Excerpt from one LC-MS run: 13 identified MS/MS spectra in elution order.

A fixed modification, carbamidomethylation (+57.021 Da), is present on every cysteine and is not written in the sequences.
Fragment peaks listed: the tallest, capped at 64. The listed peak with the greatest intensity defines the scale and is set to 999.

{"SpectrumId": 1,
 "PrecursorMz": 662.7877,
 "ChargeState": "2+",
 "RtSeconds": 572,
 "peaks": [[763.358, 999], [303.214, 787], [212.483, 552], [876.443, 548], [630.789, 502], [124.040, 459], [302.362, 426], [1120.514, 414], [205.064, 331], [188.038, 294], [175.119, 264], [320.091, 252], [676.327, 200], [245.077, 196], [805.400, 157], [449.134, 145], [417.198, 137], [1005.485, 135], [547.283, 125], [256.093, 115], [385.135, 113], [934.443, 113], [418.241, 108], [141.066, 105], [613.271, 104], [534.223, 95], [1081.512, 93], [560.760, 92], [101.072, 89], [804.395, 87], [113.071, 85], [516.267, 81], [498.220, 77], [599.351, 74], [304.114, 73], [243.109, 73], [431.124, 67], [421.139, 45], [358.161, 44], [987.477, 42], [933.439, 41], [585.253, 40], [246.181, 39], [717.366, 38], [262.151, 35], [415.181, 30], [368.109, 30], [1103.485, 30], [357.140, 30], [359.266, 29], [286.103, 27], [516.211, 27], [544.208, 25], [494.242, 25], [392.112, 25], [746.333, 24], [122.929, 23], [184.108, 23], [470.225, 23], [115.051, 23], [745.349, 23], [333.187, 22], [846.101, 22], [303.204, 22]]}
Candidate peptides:
1. GM(+15.99)DELSEEDKR (very strong, 99%)
Order taken from the database: G1-M2
Peak identities: b2-CH4SO 141.066, y1 175.119, b2 205.064, int(DE) 245.077, b3-CH4SO 256.093, y2 303.214, b3 320.091, int(DEL) 358.161, b4-CH4SO 385.135, int(M(+15.99)DE) 392.112, y3 418.241, a4 421.139, b4-H2O 431.124, b4 449.134, y8-H2O 2+ 494.242, b5-CH4SO 498.220, b5-H2O 544.208, y4 547.283, y9 2+ 560.760, b6-CH4SO 585.253, precursor-CH4SO 2+ 630.789, y5 676.327, y6-H2O 745.349, y6-NH3 746.333, y6 763.358, y7 876.443, y8-H2O 987.477, y8 1005.485, y9-NH3 1103.485, y9 1120.514

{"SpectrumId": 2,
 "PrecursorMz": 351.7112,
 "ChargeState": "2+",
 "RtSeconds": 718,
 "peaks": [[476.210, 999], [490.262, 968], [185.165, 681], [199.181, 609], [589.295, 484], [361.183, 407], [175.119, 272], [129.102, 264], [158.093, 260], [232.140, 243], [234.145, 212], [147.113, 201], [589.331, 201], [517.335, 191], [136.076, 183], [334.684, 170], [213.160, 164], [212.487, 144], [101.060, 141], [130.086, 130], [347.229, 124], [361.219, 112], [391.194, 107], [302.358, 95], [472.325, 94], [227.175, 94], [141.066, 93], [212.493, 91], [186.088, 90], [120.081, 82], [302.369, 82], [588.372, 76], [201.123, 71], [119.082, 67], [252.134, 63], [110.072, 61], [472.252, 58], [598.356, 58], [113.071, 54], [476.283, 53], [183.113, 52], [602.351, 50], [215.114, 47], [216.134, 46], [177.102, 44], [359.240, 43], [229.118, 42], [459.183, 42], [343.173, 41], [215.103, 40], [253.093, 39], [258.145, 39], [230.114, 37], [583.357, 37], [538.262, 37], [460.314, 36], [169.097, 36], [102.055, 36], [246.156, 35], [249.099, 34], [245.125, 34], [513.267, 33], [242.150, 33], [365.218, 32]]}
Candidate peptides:
1. NAGLISK (strong, 90%)
Order taken from the database: none
Peak identities: y1-H2O 129.102, y1-NH3 130.086, y1 147.113, a2 158.093, b2 186.088, a3 215.114, y2-H2O 216.134, y2 234.145, y3 347.229, y4 460.314, y5 517.335, y6 588.372

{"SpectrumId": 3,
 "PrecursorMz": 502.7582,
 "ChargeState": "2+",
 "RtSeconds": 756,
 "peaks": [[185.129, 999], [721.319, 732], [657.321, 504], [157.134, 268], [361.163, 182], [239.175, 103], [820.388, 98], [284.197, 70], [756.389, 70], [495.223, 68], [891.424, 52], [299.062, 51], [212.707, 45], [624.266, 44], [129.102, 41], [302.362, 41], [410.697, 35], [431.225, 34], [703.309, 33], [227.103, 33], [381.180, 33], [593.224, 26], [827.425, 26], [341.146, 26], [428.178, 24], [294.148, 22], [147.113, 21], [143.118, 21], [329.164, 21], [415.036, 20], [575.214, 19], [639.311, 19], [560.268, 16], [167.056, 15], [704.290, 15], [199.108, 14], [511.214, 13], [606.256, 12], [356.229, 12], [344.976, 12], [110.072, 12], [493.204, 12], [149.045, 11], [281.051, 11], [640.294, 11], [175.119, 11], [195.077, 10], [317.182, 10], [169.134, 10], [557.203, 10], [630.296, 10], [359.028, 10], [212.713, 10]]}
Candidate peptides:
1. IAVPENSM(+15.99)K (very strong, 99%)
Order taken from the database: none
Peak identities: y1-H2O 129.102, y1 147.113, a2 157.134, b2 185.129, int(PE-CO) 199.108, int(PE) 227.103, b3 284.197, y2 294.148, y3-CH4SO 317.182, y6-CH4SO 2+ 329.164, int(PEN) 341.146, y6 2+ 361.163, y3 381.180, y7 2+ 410.697, int(PENS) 428.178, y4-CH4SO 431.225, y4 495.223, y5-CH4SO 560.268, int(PENSM(+15.99)) 575.214, y5-H2O 606.256, y5 624.266, y6-CH4SO 657.321, y6-H2O 703.309, y6-NH3 704.290, y6 721.319, y7-CH4SO 756.389, y7 820.388, y8-CH4SO 827.425, y8 891.424

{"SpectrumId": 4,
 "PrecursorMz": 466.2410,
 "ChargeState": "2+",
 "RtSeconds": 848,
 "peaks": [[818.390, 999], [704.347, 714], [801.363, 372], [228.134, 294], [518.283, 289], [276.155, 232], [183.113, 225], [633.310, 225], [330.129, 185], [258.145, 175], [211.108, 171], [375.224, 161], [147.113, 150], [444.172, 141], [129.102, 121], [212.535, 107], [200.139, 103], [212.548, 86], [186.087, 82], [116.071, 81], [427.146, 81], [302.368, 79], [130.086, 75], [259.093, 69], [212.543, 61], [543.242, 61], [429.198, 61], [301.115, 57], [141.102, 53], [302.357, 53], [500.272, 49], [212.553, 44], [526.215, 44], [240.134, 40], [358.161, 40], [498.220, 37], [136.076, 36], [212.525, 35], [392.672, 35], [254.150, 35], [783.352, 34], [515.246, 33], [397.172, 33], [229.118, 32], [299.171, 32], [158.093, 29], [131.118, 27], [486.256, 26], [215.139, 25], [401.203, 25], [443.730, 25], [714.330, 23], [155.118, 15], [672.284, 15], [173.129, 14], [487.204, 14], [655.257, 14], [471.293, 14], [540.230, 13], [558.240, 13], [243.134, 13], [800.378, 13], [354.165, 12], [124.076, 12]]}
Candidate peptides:
1. INADE(+14.02)VEK (strong, 90%)
Order taken from the database: none
Peak identities: y1-H2O 129.102, y1-NH3 130.086, y1 147.113, int(NA-CO) 158.093, int(NA) 186.087, a2 200.139, b2-NH3 211.108, int(E(+14.02)V-CO) 215.139, b2 228.134, int(VE) 229.118, int(E(+14.02)V) 243.134, y2-H2O 258.145, int(DE(+14.02)) 259.093, y2 276.155, b3 299.171, int(NAD) 301.115, int(ADE(+14.02)) 330.129, int(DE(+14.02)V) 358.161, y3 375.224, b4-NH3 397.172, int(ADE(+14.02)V) 429.198, int(NADE(+14.02)) 444.172, int(DE(+14.02)VE) 487.204, y4-H2O 500.272, y4 518.283, b5-NH3 540.230, y5 633.310, y6 704.347, y7-H2O 800.378, y7-NH3 801.363, y7 818.390

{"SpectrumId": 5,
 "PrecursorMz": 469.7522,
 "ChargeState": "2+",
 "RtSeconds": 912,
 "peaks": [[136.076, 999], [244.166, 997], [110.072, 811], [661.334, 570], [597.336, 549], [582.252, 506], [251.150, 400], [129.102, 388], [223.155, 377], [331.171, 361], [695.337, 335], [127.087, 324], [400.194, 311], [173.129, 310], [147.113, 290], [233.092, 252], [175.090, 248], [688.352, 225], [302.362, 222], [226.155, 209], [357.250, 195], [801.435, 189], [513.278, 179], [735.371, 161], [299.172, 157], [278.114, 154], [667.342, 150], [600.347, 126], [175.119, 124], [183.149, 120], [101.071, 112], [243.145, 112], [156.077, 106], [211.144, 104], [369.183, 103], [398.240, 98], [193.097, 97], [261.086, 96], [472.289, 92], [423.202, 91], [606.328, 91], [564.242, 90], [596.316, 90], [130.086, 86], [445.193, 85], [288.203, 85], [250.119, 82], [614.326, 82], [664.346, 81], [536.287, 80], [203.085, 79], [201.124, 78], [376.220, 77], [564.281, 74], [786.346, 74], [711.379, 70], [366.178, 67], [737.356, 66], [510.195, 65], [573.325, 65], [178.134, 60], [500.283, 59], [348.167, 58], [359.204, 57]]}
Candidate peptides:
1. HLDTDLPK (very strong, 99%)
Order taken from the database: T4-D5
Peak identities: immonium H 110.072, y1-H2O 129.102, y1-NH3 130.086, y1 147.113, a2 223.155, y2-H2O 226.155, y2 244.166, b2 251.150, y3 357.250, b3 366.178, int(LDTD) 445.193, b5-H2O 564.242, y5 573.325, b5 582.252, a6 667.342, y6 688.352, b6 695.337, y7 801.435

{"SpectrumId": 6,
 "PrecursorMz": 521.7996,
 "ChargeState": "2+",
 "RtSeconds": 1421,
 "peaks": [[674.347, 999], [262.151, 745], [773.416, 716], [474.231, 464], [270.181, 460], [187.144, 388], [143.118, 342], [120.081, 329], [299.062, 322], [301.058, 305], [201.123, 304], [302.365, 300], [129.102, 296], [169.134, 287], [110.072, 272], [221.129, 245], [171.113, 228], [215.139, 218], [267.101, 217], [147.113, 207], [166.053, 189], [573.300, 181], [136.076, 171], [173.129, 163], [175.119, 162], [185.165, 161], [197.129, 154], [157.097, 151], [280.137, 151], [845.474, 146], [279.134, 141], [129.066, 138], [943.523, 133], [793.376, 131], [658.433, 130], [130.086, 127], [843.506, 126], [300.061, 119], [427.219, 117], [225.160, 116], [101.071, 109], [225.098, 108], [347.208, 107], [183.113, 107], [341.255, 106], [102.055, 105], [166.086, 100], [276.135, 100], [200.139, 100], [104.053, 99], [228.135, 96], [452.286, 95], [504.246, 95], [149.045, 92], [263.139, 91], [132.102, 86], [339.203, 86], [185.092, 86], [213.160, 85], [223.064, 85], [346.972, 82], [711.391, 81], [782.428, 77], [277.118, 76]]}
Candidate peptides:
1. VGIVTVPDSR (very strong, 99%)
Order taken from the database: P7-D8
Peak identities: a2 129.102, b2 157.097, y1 175.119, y2 262.151, b3 270.181, b5-H2O 452.286, y4 474.231, y5 573.300, y6 674.347, y7 773.416, y9 943.523

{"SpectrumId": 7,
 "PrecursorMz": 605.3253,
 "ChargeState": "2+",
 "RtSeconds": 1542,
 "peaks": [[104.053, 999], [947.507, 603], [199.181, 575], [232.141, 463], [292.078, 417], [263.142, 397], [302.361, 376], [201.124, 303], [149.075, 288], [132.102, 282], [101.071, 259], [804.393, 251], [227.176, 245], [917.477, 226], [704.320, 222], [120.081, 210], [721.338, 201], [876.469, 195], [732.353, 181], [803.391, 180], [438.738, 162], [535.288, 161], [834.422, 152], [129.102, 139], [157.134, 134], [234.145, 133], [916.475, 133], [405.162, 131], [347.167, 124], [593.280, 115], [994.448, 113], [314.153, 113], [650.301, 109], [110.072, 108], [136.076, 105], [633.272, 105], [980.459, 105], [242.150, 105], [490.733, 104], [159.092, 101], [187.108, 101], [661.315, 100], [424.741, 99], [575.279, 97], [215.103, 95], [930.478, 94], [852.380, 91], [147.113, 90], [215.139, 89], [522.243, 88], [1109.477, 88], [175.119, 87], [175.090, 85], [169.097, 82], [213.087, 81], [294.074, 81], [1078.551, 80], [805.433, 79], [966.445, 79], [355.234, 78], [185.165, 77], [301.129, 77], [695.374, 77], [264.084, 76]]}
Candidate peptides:
1. LLQAQHNAAML (very strong, 99%)
Order taken from the database: A4-N7
Peak identities: immonium Q 101.071, immonium M 104.053, immonium H 110.072, y1 132.102, a2 199.181, b2 227.176, y2 263.142, b3 355.234, b8 2+ 438.738, b7 805.433, b8 876.469, b9-NH3 930.478, b9 947.507, y9-NH3 966.445, b10 1078.551

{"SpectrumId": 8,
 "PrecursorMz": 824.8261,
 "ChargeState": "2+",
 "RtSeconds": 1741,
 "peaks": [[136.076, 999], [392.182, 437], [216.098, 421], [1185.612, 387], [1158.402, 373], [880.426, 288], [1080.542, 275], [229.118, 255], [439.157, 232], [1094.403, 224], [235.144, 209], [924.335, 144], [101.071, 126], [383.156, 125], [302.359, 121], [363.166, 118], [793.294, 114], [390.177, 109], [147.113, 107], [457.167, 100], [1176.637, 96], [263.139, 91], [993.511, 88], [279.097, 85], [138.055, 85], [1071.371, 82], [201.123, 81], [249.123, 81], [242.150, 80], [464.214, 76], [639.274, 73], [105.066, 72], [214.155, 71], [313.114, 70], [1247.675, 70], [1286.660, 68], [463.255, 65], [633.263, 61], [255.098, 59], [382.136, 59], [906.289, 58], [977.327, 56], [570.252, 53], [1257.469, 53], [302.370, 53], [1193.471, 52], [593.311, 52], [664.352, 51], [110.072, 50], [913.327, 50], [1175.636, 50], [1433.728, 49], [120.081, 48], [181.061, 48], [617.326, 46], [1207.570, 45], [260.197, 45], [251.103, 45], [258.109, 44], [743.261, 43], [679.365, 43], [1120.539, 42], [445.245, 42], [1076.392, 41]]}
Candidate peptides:
1. LDYVSM(+15.99)MCNEHAY (very strong, 98%)
Order taken from the database: L1-D2, N9-E10, H11-Y13
Peak identities: immonium H 110.072, immonium Y 136.076, a2 201.123, b2 229.118, y3 390.177, b3 392.182, y5 633.263, y6 793.294, y7 924.335, y8 1071.371, y9-CH4SO 1094.403, y9 1158.402, y10-CH4SO 1193.471, y10 1257.469

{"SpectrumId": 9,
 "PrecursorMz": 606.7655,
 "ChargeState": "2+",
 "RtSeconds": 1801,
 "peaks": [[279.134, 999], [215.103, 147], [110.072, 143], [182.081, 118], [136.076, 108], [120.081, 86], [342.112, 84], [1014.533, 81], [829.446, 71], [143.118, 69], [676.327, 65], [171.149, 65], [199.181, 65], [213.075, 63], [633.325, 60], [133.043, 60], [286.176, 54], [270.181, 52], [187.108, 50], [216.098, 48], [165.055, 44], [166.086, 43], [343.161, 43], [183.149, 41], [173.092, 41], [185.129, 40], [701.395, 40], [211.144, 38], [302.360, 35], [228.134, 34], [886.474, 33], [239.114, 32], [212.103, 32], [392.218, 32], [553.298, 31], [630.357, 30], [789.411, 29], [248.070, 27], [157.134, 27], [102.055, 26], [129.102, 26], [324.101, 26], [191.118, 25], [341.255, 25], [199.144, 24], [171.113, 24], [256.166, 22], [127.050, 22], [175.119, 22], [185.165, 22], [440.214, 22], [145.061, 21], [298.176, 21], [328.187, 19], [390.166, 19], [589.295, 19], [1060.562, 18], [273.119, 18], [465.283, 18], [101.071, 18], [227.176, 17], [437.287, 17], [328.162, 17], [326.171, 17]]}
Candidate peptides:
1. LNDPLSSGSCY (strong, 90%)
Order taken from the database: L1-N2, S6-S9
Peak identities: immonium C(cam) 133.043, immonium Y 136.076, y1 182.081, b2 228.134, y2-H2O 324.101, y2 342.112, b3 343.161, b4 440.214, b5 553.298

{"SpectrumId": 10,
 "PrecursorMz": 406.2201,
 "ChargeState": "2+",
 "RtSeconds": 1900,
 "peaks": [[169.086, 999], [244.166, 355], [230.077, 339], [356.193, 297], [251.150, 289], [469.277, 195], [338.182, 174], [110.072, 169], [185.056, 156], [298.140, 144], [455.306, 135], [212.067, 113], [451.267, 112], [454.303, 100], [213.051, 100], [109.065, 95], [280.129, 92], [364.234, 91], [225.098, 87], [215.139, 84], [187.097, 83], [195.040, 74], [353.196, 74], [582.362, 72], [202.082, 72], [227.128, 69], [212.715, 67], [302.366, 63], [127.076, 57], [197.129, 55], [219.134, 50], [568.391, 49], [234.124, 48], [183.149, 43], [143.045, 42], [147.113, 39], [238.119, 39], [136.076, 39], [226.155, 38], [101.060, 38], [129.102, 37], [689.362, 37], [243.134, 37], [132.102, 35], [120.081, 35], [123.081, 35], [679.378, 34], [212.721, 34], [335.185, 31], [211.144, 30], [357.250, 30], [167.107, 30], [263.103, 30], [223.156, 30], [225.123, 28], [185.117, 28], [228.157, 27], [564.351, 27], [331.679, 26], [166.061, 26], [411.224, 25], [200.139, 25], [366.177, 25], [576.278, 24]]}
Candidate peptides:
1. DNILHSL (very strong, 99%)
Order taken from the database: D1-N2
Peak identities: immonium H 110.072, y1 132.102, a2 202.082, b2-H2O 212.067, b2-NH3 213.051, y2 219.134, b2 230.077, y3-H2O 338.182, y3 356.193, int(ILH) 364.234, y4-H2O 451.267, y4 469.277, y5-H2O 564.351, b5-NH3 576.278, y5 582.362, y6-NH3 679.378

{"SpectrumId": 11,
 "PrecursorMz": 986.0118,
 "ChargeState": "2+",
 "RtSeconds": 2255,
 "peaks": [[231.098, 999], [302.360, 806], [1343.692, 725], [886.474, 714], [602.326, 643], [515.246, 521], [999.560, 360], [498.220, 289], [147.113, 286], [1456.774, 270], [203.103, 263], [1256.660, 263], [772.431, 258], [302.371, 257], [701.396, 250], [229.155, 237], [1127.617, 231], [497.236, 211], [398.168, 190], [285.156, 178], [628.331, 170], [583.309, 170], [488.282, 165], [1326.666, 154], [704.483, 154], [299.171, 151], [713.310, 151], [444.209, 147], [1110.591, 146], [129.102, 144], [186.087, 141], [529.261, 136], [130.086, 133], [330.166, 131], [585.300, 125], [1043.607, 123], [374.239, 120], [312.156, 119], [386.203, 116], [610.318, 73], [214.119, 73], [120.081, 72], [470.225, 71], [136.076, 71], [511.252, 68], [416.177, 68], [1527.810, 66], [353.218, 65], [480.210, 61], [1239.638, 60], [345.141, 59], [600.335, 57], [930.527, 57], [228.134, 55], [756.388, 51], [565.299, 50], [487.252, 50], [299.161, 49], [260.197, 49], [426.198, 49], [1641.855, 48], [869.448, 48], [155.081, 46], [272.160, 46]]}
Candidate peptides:
1. SE(+14.02)VNALSEQINAVNNNIK (strong, 90%)
Order taken from the database: S1-E2
Peak identities: y1-H2O 129.102, y1-NH3 130.086, y1 147.113, int(NA) 186.087, a2 203.103, int(VN) 214.119, int(IN) 228.134, b2 231.098, y2 260.197, int(ALS) 272.160, int(VNA) 285.156, int(NAL) 299.171, b3-H2O 312.156, b3 330.166, int(SEQ) 345.141, y3 374.239, int(NALS) 386.203, b4-H2O 426.198, b4 444.209, a5 487.252, y4 488.282, b5-H2O 497.236, b5-NH3 498.220, b5 515.246, y5-NH3 585.300, a6 600.335, y5 602.326, b6-H2O 610.318, b6 628.331, y6 701.396, y7 772.431, y8-NH3 869.448, y8 886.474, y9 999.560, y10-NH3 1110.591, y10 1127.617, y11-NH3 1239.638, y11 1256.660, y12-NH3 1326.666, y12 1343.692, y13 1456.774, y14 1527.810, y15 1641.855

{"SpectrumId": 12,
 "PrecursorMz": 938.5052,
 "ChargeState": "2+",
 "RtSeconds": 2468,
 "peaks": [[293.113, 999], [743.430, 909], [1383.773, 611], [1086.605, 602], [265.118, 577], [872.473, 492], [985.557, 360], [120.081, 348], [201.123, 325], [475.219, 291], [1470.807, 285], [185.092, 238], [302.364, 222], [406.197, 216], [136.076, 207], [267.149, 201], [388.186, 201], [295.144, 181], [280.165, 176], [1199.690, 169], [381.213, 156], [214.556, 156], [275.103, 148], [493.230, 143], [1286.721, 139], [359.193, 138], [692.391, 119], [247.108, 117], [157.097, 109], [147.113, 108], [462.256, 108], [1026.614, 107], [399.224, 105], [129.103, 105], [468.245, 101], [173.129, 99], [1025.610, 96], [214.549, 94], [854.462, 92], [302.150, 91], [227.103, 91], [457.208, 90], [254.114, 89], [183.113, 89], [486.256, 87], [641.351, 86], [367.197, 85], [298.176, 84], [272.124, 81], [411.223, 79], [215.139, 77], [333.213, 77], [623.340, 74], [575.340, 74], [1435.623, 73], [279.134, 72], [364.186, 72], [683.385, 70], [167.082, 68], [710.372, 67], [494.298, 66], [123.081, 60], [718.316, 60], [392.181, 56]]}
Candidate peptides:
1. EYISPSLTIEPAIESVK (very strong, 99%)
Order taken from the database: E1-Y2, P11-A12, S15-V16
Peak identities: y1-H2O 129.103, immonium Y 136.076, y1 147.113, int(SP-CO) 157.097, int(SP-H2O) 167.082, int(IS-CO) 173.129, int(IS-H2O) 183.113, int(SP) 185.092, int(IS) 201.123, int(LT) 215.139, int(EP) 227.103, int(SPS-H2O) 254.114, a2 265.118, int(SPS) 272.124, b2-H2O 275.103, int(ISP-H2O) 280.165, b2 293.113, int(ISP) 298.176, y3 333.213, int(YIS) 364.186, b3-H2O 388.186, int(PSLT) 399.224, b3 406.197, int(IEPA) 411.223, y4 462.256, b4-H2O 475.219, b4 493.230, y5 575.340, int(PSLTIE) 641.351, y13-H2O 2+ 683.385, y13 2+ 692.391, y7 743.430, y8-H2O 854.462, y8 872.473, y9 985.557, y10 1086.605, y11 1199.690, y12 1286.721, y13 1383.773, y14 1470.807

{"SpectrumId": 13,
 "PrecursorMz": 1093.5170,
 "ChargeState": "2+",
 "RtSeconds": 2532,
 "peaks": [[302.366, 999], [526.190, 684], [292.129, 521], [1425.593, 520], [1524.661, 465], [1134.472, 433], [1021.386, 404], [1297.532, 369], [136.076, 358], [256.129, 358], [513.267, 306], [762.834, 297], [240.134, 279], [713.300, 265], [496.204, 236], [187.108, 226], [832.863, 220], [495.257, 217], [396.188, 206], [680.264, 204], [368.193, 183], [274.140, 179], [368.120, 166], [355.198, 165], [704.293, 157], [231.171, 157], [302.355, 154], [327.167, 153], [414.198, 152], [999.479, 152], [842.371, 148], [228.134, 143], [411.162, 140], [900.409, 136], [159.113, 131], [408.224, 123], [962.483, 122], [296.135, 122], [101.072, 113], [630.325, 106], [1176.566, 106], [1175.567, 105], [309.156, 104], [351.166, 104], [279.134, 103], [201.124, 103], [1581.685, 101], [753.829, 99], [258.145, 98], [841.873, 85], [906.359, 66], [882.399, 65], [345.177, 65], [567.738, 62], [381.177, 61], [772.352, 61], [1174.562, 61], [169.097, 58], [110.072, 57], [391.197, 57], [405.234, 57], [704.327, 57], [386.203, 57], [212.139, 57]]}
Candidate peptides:
1. SAHDDPGPEDIYQVGTVSSVL (very strong, 99%)
Order taken from the database: S1-H3, P6-G7, P8-E9, V20-L21
Peak identities: immonium Q 101.072, immonium H 110.072, immonium Y 136.076, int(VS-CO) 159.113, int(VS-H2O) 169.097, int(VS) 187.108, int(TV) 201.124, int(QV) 228.134, y2 231.171, int(VGT-H2O) 240.134, int(VSS-H2O) 256.129, int(VGT) 258.145, int(VSS) 274.140, int(YQ) 292.129, b3 296.135, int(GTVS) 345.177, int(HDD) 368.120, int(PGPE) 381.177, int(QVGT) 386.203, int(YQV) 391.197, y4 405.234, b4 411.162, int(PGPED) 496.204, b5 526.190, b11 2+ 567.738, b7 680.264, b13-H2O 2+ 704.293, b13 2+ 713.300, b14-H2O 2+ 753.829, b14 2+ 762.834, b16-H2O 2+ 832.863, b16 2+ 841.873, b16 2+ 13C 842.371, b17-H2O 2+ 882.399, b9 906.359, b10 1021.386, b11 1134.472, b12 1297.532, b13 1425.593, b14 1524.661, b15 1581.685

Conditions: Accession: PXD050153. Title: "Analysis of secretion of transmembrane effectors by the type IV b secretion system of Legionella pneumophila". Origin (species): Legionella pneumophila. Enzyme: trypsin. MS instrument: Q Exactive | fragmentation: HCD.